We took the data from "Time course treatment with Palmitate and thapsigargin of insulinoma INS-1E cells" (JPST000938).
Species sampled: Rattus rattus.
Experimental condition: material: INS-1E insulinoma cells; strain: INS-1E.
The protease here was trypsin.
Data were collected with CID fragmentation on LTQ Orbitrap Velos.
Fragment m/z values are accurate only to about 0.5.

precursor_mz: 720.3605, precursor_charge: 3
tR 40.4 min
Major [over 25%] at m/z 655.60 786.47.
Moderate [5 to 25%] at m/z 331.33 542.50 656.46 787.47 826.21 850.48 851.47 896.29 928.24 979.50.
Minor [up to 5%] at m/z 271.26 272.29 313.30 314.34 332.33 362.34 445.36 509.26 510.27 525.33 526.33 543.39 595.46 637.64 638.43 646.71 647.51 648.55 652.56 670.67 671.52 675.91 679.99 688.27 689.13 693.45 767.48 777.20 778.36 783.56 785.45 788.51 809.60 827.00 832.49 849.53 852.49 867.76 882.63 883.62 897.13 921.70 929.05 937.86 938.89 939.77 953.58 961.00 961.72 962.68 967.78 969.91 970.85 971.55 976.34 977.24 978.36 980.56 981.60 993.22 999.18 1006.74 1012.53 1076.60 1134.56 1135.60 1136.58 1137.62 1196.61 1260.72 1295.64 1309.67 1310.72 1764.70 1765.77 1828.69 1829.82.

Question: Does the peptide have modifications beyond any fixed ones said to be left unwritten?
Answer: Yes, it bears an iTRAQ 8-plex tag on the N-terminus and oxidation on M2.

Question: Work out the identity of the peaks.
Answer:
331.33 y2+ +RR
272.29 y4++ +PD
542.50 y9++
655.60 y11++ +PE
826.21 y14++ +PED
362.34 b1+ +(itraq8)-G
509.26 b2+ +M(ox)
850.48 b5+ +PED
1076.60 b7+ +PE
313.30 y2-H2O+
783.56 y6-NH3+
671.52 b10-H2O++
510.27 b2+ iso1
851.47 b5+ iso1

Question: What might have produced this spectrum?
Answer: (itraq8)-GM(ox)PEDPELAVQEPDRR
Confidence: confident, 99%
Lower-ranked matches: none in contention

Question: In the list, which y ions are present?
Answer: y2, y4, y9, y11 and y14.